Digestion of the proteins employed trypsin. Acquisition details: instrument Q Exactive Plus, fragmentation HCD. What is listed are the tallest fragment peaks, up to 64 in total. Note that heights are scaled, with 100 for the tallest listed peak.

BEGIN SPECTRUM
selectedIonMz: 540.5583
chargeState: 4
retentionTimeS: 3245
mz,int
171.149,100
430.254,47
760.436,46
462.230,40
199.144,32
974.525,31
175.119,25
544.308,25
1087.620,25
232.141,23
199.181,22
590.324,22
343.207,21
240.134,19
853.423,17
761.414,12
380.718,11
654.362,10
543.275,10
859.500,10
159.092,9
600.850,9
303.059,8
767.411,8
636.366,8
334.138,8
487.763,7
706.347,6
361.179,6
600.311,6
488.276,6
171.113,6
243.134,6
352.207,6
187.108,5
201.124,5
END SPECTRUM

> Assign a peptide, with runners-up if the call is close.
VVGIEKDFAIIDVGLKTEGR
Reliability: confident, 99%

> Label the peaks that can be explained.
- internal GI, 171.113
- a2, 171.149
- y1, 175.119
- b2, 199.144
- y2, 232.141
- internal IE, 243.134
- internal DFA, 334.138
- y6-H2O 2+, 343.207
- y6 2+, 352.207
- y3, 361.179
- y7 2+, 380.718
- y8 2+, 430.254
- y4, 462.230
- y9 2+, 487.763
- y10 2+, 544.308
- y5, 590.324
- y11 2+, 600.850
- y12 2+, 636.366
- y18 3+, 654.362
- y7, 760.436
- y14 2+, 767.411
- y8, 859.500
- y9, 974.525
- y10, 1087.620